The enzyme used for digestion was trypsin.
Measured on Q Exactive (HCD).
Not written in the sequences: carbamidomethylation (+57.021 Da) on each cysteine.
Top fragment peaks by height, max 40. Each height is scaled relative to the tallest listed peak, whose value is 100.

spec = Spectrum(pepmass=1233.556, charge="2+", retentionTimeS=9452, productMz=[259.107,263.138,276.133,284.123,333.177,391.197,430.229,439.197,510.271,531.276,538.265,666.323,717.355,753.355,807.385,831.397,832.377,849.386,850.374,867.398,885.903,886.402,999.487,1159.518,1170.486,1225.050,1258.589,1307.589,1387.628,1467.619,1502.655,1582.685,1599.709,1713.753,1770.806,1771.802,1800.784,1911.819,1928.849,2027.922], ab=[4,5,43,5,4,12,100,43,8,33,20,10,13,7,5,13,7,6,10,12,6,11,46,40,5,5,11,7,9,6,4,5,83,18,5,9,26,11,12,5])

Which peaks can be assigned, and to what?
333.177 is y3 | 430.229 is y4 | 531.276 is y5 | 717.355 is y6 | 831.397 is y7 | 999.487 is y9 | 1159.518 is y10 | 1258.589 is y11 | 1387.628 is y12 | 1502.655 is y13 | 1599.709 is y14 | 1713.753 is y15 | 1800.784 is y16 | 1928.849 is y17 | 2027.922 is y18 | 276.133 is b2 | 439.197 is b3 | 538.265 is b4 | 666.323 is b5 | 753.355 is b6 | 867.398 is b7 | 1307.589 is b11 | 1467.619 is b12 | 1582.685 is y14-NH3 | 1911.819 is y17-NH3 | 259.107 is b2-NH3 | 849.386 is b7-H2O | 850.374 is b7-NH3 | 510.271 is a4 | 1225.050 is precursor-NH3++ | 263.138 is YV internal | 284.123 is PGE internal | 391.197 is QYV internal

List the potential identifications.
FQYVQSNPDEVCPANWTPGEK
Match confidence: very high

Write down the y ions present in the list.
y3, y4, y5, y6, y7, y9, y10, y11, y12, y13, y14, y15, y16, y17 and y18.

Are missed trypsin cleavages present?
Zero.